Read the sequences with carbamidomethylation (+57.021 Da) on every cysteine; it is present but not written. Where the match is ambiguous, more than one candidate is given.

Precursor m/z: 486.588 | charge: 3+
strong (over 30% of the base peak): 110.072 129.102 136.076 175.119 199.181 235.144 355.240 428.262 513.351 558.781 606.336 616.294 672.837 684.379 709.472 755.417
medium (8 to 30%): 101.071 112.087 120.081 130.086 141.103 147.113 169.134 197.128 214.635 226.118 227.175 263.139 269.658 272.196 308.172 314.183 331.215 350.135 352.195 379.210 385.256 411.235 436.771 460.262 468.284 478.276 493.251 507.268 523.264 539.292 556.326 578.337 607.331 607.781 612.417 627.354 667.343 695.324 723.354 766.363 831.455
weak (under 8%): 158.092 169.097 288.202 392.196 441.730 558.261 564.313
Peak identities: 136.076 is immonium Y | 616.294 is y10++ | 175.119 is y1+ | 199.181 is a2+ | 558.781 is y9++ | 110.072 is immonium H | 672.837 is y11++ | 350.135 is DAY internal | 607.781 is y10-NH3++ | 523.264 is y8++ | 766.363 is y6-NH3+ | 460.262 is y3+ | 695.324 is y5-NH3+ | 227.175 is b2+ | 112.087 is immonium R-NH3 | 392.196 is y6++ | 441.730 is y7++ | 558.261 is y4-NH3+ | 158.092 is y1-NH3+
Peptide call: IIDAYVAHDERR (confidence 99%)
Molecular formula: C63H100N20O20
Monoisotopic mass: 1456.7423 Da
Intensity explained: 37%
Bonds covered: 8 of 11
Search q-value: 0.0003
Protein match: procollagen-proline 4-dioxygenase (M513_11518, A0A085LRK3)
Measured neutral mass: 1456.742 Da
Residues the ladder does not order: A7-D9, E10-R11
Apparently also in the isolation window: LGHAVGAPAGAQPGVR (3+), giving 308.172 is b3+ | 379.210 is b4+ | 428.262 is y4+ | 478.276 is b5+ | 606.336 is b7+ | 627.354 is y6+ | 684.379 is y7+ | 755.417 is y8+

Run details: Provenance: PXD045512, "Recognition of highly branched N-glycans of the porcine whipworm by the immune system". This sample is of Trichuris suis origin. Proteolytic enzyme: trypsin. Instrument: Q Exactive.